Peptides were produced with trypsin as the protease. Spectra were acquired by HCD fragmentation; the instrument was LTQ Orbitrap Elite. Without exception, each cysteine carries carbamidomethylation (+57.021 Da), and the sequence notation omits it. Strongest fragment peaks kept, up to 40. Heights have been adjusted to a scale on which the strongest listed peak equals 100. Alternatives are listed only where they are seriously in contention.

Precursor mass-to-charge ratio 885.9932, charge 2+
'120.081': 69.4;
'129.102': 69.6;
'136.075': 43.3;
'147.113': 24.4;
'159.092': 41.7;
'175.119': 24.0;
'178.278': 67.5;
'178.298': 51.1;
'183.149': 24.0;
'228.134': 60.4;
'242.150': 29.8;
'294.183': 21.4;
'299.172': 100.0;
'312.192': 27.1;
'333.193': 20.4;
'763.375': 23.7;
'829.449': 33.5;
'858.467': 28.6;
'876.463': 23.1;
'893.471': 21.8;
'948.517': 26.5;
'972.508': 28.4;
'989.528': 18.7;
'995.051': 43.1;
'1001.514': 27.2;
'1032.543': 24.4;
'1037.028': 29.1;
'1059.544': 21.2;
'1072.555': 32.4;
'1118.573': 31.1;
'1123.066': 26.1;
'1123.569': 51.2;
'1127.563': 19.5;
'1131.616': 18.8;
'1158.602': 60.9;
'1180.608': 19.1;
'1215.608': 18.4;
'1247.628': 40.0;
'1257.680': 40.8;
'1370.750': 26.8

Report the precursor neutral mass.
With 1.00728 as the proton mass, (m/z − 1.00728) × 2 = 1769.972 Da.

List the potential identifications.
IPTLVEELIAVEMWK [0.99]

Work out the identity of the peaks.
{"y1": 147.113, "y2": 333.193, "y6": 763.375, "y7": 876.463, "y9": 1118.573, "y10": 1247.628, "y14^2": 829.449, "b3": 312.192, "y1-H2O": 129.102, "y7-H2O": 858.467, "y8-NH3": 972.508, "b3-H2O": 294.183, "a2": 183.149, "W immonium": 159.092}

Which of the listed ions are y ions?
y1, y2, y6, y7, y9, y10 and y14.